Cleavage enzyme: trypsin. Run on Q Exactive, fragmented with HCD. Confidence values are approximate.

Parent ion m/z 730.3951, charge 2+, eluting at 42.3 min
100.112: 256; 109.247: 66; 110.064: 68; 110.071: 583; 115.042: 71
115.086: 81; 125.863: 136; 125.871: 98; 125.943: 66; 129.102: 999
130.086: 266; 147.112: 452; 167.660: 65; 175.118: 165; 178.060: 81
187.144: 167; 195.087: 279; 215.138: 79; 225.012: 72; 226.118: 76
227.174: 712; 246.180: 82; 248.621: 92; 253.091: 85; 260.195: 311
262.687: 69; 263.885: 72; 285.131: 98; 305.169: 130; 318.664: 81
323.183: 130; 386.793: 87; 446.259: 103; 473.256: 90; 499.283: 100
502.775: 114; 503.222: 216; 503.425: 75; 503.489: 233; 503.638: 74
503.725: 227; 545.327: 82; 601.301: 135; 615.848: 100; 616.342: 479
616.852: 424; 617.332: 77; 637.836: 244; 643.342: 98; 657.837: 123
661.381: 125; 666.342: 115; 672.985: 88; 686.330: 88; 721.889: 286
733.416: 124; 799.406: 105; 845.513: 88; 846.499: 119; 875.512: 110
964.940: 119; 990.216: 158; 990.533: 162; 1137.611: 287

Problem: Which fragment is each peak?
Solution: 110.071 [H immonium], 129.102 [y1-H2O], 130.086 [y1-NH3], 147.112 [y1], 260.195 [y2], 305.169 [b3-H2O], 323.183 [b3], 446.259 [y4], 637.836 [y11²⁺], 657.837 [y12-NH3²⁺], 661.381 [y6], 666.342 [y12²⁺], 686.330 [b6], 721.889 [precursor-NH3²⁺], 799.406 [b7], 875.512 [y8], 990.533 [y9], 1137.611 [y10]

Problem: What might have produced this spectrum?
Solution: KGHFDTLSKGELK (0.99)

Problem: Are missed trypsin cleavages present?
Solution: 2 missed, following K1 and K9.

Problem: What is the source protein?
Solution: Protein S100-A12 (S100A12, P80511, Homo sapiens), residues 22 to 34.

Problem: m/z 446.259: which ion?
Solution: m/z 446.259, ion y4, the last 4 residues (GELK), charge 1+.